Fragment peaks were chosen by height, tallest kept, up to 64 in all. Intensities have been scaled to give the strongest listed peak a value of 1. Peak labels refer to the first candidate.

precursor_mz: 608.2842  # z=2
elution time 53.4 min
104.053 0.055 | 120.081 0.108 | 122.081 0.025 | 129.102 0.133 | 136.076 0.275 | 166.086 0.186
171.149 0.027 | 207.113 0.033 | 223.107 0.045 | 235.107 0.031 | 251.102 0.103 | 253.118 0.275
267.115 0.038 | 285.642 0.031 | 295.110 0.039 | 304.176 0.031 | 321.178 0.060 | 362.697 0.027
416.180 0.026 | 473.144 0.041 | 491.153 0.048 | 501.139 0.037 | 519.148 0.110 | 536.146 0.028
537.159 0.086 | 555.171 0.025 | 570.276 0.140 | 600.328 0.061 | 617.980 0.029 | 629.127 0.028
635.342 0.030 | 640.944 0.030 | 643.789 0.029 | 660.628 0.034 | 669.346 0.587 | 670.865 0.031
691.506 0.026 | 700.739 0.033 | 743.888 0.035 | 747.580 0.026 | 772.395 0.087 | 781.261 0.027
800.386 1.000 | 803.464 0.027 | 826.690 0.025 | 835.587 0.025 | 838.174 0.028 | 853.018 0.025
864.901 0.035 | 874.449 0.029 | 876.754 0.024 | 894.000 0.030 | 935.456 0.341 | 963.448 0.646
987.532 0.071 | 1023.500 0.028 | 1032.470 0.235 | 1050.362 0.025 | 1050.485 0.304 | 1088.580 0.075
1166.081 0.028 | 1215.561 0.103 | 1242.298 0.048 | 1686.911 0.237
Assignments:
166.086: y1 +F
253.118: y2 +S
416.180: y3 +Y
304.176: b2 +FR
570.276: b4 +HE
285.642: b4^2
669.346: b5 +V
800.386: b6 +M
963.448: b7 +Y
1050.485: b8 +S
235.107: y2-18
1032.470: b8-18
772.395: a6
935.456: a7
1215.561: precursor
223.107: YS-28 internal
251.102: YS internal
267.115: MY-28 internal
295.110: MY internal
104.053: immonium M
120.081: immonium F
136.076: immonium Y
Rank 1: FRHEVMYSF, 99%
Modified residues: none | Intensity explained: 72% | Bond coverage: 6 of 8 | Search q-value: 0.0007 | Protein: Ubiquitin carboxyl-terminal hydrolase 20 (USP20, Q9Y2K6) | Neutral mass: 1214.554 Da | Order taken from the database: F1-R2, H3-E4

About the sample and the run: The sample derives from Homo sapiens. The sample: strain: Jurkat; material: cells; health: T-cell acute lymphoblastic leukemia; treatment: lysis with sodium deoxycholate; dose: 0.25% (w/v); extract: HLA class I immunoprecipitation (W6/32); fraction: pooled odd fractions. Was there a digestion step? No, the peptides were measured without protease treatment. The data come from Orbitrap Fusion Lumos.